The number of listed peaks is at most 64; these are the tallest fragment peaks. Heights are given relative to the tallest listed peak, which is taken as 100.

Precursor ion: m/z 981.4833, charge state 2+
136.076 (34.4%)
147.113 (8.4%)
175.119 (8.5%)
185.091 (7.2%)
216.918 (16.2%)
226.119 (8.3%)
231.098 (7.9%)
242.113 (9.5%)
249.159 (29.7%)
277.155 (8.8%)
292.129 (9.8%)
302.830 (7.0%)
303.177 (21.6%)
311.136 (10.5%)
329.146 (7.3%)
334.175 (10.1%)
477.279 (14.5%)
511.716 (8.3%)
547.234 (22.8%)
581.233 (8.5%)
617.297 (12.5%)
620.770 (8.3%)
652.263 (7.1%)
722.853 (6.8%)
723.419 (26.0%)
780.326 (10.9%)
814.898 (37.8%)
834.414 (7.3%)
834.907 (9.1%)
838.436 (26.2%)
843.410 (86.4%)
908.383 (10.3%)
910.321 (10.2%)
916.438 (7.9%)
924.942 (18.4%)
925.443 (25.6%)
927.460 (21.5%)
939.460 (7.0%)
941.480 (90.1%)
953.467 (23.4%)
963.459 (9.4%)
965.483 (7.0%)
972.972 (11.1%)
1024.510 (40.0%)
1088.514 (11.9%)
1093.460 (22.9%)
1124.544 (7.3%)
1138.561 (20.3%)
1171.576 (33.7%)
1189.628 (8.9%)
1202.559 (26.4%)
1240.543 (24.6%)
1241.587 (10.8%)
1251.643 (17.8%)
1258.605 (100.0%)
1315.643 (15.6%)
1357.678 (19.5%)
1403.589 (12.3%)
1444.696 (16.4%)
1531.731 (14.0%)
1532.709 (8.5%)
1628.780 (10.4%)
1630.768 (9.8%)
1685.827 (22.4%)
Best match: LYGPSSVSFADDFVRSSK (confident, 99%)
Modified residues: none
Formula: C88H132N22O29
Intensity explained: 58%
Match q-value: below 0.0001
Protein match: Serpin H1 (Serpinh1, P19324)
Residues: 133-150
Organism: Mus musculus
Precursor neutral mass: 1960.952 Da
Order not fixed by the main ion series: F13-V14, R15-S17
Explained peaks:
mz,ion
136.076,imm(Y)
147.113,y1
185.091,int PS
242.113,int GPS
249.159,a2
277.155,b2
329.146,int GPSS
334.175,b3
477.279,y4
722.853,y13(2+)
723.419,y6
814.898,y15(2+)
834.414,y16-H2O(2+)
834.907,y16-NH3(2+)
838.436,y7
843.410,y16(2+)
916.438,y17-NH3(2+)
924.942,y17(2+)
925.443,y17(2+)+i
953.467,y8
972.972,precursor-NH3(2+)
1024.510,y9
1124.544,b11
1171.576,y10
1241.587,y11-NH3
1258.605,y11
1357.678,y12
1444.696,y13
1531.731,y14
1628.780,y15
1685.827,y16

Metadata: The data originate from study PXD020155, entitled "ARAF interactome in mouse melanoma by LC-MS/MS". In terms of species, the sample is from Mus musculus. The sample: strain: NRAS-mutated mouse melanoma cells; material: cultured melanoma cells; medium: HAM F-12 with 10% fetal bovine serum; extract: anti-ARAF immunoprecipitation, on-bead tryptic digest. The digestion used trypsin. Fragment spectra were generated by HCD and measured on Q Exactive HF-X.